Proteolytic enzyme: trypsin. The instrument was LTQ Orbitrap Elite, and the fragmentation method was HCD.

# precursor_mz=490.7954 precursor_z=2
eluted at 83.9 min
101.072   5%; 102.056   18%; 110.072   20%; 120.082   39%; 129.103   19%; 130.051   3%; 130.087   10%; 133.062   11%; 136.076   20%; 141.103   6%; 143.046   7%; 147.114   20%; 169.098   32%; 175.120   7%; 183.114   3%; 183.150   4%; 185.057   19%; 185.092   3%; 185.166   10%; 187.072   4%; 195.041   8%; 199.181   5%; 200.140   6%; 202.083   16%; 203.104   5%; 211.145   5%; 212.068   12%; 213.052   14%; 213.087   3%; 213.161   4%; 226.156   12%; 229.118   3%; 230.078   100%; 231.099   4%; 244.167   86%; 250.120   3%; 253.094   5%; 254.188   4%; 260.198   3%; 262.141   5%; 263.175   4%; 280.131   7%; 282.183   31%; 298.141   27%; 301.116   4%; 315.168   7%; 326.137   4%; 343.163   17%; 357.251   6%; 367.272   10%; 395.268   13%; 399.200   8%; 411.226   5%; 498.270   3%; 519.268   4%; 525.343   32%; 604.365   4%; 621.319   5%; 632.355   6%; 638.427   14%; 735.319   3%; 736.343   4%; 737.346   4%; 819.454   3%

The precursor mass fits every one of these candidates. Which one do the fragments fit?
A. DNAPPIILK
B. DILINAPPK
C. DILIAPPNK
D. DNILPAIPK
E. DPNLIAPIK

Result: D, DNILPAIPK. Tally of matched b and y ions: 4 for A, 3 for B, 2 for C, 8 for D and 4 for E.

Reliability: confident, 99%
Fragment ions: 230.078 (b2); 244.167 (y2); 525.343 (y5); 169.098 (int PA); 282.183 (int LPA); 147.114 (y1); 129.103 (y1-18); 343.163 (b3); 202.083 (a2); 213.052 (b2-17); 638.427 (y6); 395.268 (int ILPA); 212.068 (b2-18); 226.156 (y2-18); 130.087 (y1-17); 315.168 (a3); 141.103 (int PA-28); 357.251 (y3); 211.145 (int LP); 183.150 (int LP-28); 263.175 (y5^2); 326.137 (b3-17)